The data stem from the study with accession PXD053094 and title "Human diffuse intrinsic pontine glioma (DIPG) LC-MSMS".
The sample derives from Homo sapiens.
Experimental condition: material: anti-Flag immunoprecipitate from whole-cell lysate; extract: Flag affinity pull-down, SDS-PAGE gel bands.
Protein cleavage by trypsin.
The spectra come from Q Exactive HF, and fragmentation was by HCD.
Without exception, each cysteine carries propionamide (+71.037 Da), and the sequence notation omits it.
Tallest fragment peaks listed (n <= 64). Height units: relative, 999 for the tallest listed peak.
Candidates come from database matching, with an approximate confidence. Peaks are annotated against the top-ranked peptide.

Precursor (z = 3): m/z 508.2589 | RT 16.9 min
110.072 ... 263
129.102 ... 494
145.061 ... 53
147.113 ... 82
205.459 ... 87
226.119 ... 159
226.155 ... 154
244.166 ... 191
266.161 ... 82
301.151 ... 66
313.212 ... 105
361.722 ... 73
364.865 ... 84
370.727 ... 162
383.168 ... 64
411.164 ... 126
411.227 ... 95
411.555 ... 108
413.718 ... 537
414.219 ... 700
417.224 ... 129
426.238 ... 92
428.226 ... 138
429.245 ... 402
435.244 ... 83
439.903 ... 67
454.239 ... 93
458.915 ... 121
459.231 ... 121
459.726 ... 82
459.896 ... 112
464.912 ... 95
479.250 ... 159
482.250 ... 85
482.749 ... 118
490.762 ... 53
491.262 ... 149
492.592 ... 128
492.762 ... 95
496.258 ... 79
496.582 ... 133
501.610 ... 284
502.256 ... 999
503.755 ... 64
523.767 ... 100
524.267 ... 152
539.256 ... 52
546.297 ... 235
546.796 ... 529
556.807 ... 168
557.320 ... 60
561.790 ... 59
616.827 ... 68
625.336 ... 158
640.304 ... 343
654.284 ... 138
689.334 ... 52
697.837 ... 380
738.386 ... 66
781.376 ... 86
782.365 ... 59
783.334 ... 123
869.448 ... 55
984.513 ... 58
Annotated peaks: 147.113 [y1+ +K] | 244.166 [y2+ +P] | 313.212 [y5++ +RPK] | 370.727 [y6++ +D] | 435.244 [y7++ +E] | 984.513 [y8+ +D] | 492.762 [y8++] | 556.807 [y9++ +K] | 625.336 [y10++ +H] | 417.224 [y10+++] | 479.250 [y12+++ +GE] | 145.061 [b2+ +SG] | 411.164 [b4+ +EH] | 539.256 [b5+ +K] | 654.284 [b6+ +D] | 783.334 [b7+ +E] | 640.304 [b11++] | 129.102 [y1-H2O+] | 226.155 [y2-H2O+] | 361.722 [y6-H2O++] | 426.238 [y7-H2O++] | 616.827 [y10-NH3++] | 383.168 [b7-H2O++] | 502.256 [parent-H2O+++] | 110.072 [immonium H]
Proposed sequence: SGEHKDEDRPKPK
ID confidence: near certain
Theoretical neutral mass: 1521.7536 Da
Explained intensity: 42%
Bond coverage: 10 of 12
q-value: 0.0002
Protein match: Histone-lysine N-methyltransferase SETD1B (SETD1B, Q9UPS6)
Position in protein: 913-925
Order not shown by the fragments: R9-K11